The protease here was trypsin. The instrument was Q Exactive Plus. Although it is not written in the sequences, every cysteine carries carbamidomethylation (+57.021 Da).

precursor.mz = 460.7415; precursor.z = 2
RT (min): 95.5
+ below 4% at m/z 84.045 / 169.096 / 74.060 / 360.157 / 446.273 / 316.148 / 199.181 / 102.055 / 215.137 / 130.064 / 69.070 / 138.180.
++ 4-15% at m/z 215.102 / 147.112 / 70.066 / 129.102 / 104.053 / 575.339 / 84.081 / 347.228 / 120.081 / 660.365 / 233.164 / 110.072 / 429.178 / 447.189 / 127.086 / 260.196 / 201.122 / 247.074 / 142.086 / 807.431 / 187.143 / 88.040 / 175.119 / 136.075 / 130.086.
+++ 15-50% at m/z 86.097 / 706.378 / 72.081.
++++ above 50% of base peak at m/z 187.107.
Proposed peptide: DVMDLSLK (confidence 98%)
Modifications: none
Mass error: -0.0 ppm
Intensity explained: 76%
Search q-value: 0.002
Neutral mass: 919.468 Da
Interpreted peaks: a2 at 187.107, imm L/I at 86.097, y6 at 706.378, imm V at 72.081, b2 at 215.102, y1 at 147.112, y1-H2O at 129.102, imm M at 104.053, y5 at 575.339, imm K-NH3 at 84.081, y3 at 347.228, int. MDLS at 447.189, y2 at 260.196, int. LS at 201.122, int. MD at 247.074, a1 at 88.040, y1-NH3 at 130.086, int. MDL at 360.157, int. DLS at 316.148